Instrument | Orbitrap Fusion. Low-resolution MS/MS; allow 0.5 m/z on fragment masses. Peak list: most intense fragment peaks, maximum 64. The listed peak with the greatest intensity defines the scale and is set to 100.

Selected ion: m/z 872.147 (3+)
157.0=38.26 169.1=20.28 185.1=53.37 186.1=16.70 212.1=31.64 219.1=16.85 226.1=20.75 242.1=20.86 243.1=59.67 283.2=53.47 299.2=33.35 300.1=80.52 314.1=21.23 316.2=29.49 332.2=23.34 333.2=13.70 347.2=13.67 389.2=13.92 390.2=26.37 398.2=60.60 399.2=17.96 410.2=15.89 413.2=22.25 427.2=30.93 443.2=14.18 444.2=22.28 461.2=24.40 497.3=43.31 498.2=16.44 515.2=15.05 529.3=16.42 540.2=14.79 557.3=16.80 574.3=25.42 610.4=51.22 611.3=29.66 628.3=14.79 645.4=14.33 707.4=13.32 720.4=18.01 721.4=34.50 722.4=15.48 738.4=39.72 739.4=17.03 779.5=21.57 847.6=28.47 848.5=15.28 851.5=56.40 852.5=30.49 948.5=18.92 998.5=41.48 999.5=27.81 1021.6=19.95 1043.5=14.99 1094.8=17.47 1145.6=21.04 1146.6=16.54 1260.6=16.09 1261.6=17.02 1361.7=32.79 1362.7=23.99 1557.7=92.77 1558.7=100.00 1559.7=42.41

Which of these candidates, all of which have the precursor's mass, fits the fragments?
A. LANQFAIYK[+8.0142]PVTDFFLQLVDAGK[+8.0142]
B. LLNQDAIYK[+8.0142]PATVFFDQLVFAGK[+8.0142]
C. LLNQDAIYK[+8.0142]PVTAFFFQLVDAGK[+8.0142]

Final answer: A, LANQFAIYK[+8.0142]PVTDFFLQLVDAGK[+8.0142]. Matched b and y ion counts: 21 for A, 5 for B and 7 for C.

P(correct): 0.99
Peak assignments:
1558.7	y14 13C
1557.7	y14
398.2	y4
851.5	y8
283.2	y3
185.1	b2
610.4	y6
497.3	y5
998.5	y9
738.4	y7
157.0	a2
721.4	y7-17
299.2	b3
1361.7	y12
212.1	y2
427.2	b4
852.5	y8 13C
847.6	y15^2+
999.5	y9 13C
574.3	b5
461.2	b8^2+
1362.7	y12 13C
779.5	y14^2+
1145.6	y10
720.4	y7-18
399.2	y4 13C
1094.8	y19^2+
739.4	y7 13C
557.3	b5-17
1146.6	y10 13C
498.2	y5 13C
529.3	b9^2+
1260.6	y11
410.2	b4-17
722.4	y7-17 13C
628.3	b6-17
645.4	b6